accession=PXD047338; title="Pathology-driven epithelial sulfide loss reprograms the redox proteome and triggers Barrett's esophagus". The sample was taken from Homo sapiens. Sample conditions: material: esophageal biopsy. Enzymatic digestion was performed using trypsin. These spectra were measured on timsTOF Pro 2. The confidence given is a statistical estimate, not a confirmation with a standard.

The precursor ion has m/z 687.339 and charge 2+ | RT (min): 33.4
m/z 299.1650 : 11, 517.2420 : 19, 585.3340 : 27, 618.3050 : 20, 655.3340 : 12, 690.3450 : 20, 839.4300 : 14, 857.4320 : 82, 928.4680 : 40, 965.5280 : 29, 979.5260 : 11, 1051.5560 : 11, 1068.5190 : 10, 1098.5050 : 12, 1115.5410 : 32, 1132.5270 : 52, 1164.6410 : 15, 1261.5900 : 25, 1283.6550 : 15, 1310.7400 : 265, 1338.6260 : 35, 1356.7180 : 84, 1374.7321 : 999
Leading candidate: LQGM[+15.9949]APAAGADLDK, fairly confident, 90%
Mods: oxidation on M4
Monoisotopic mass: 1372.6657 Da
Bond coverage: 4 of 13
Neutral mass: 1372.663 Da
Stretches of unproven order: L1-Q2, G3-M4, P6-A8, G9-K14
Matched peaks:
- b5, 517.2420
- y6, 618.3050
- parent-CH4SO++, 655.3340
- y9, 857.4320
- y10, 928.4680
- y12, 1132.5270